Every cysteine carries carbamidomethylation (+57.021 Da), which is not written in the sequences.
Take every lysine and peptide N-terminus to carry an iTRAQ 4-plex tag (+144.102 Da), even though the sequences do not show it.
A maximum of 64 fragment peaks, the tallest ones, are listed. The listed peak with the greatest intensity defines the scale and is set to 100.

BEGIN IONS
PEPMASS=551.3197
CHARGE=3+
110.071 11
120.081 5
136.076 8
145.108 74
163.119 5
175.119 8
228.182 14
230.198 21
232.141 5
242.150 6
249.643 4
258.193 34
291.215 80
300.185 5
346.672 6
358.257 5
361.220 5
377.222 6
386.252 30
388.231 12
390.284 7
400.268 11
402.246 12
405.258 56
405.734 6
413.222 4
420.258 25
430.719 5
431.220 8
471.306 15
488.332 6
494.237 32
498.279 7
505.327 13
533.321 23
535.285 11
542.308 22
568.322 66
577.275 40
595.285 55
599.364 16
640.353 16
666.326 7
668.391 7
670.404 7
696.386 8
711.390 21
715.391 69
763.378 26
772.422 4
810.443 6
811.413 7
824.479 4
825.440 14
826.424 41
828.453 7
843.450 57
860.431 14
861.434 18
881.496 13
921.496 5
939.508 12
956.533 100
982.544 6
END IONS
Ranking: {"LAAAQATGLAAAHSVR": 0.90}
PTMs: only the fixed ones; Monoisotopic mass: 1650.9287 Da; Precursor error: +5.2 ppm; Explained intensity: 22%; Organism: Mus musculus; Order not shown by the fragments: S14-V15
Peak assignments:
- 145.108: intact tag
- 258.193: b1
- 230.198: a1
- 711.390: y7
- 599.364: b5
- 640.353: y6
- 471.306: b4
- 881.496: y9
- 110.071: H immonium
- 400.268: b3
- 175.119: y1
- 670.404: b6
- 498.279: y4
- 982.544: y10
- 361.220: y3
- 824.479: y8
- 249.643: y4²⁺

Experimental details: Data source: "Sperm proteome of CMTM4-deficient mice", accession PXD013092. The sample was prepared from Mus musculus. Sample details: material: sperm; itraq mix: Cmtm4 knockout and wild type. Digest: trypsin. Analysis was carried out on Q Exactive.